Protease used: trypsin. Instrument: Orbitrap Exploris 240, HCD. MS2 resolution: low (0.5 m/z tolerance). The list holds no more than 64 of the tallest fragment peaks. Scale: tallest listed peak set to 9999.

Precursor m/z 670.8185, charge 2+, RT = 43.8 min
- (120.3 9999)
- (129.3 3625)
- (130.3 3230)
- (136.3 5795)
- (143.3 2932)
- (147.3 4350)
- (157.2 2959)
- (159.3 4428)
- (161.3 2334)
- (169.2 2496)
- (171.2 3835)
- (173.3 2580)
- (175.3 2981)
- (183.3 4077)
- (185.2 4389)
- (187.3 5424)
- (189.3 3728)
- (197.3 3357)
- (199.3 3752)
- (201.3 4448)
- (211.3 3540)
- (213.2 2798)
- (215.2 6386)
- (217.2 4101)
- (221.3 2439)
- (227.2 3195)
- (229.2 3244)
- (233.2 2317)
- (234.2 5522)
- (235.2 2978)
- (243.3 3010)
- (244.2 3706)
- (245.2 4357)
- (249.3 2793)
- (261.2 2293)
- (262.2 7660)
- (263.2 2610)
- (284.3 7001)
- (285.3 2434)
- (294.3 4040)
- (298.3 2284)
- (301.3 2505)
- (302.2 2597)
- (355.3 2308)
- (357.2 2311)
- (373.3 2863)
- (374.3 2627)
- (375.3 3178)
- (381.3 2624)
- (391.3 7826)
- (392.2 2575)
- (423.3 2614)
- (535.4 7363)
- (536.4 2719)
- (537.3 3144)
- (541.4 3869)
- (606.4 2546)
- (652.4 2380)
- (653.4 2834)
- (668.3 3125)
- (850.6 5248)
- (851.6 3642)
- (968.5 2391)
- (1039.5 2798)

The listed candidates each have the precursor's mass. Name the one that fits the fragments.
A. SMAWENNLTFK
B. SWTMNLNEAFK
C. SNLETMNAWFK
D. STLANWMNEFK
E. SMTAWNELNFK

D

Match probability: 99%
Peak assignments: 147.3 (y1) | 294.3 (y2) | 423.3 (y3) | 537.3 (y4) | 668.3 (y5) | 968.5 (y7) | 1039.5 (y8) | 189.3 (b2) | 302.2 (b3) | 373.3 (b4) | 129.3 (y1-H2O) | 171.2 (b2-H2O) | 284.3 (b3-H2O) | 355.3 (b4-H2O) | 161.3 (a2) | 120.3 (imm(F)) | 159.3 (imm(W))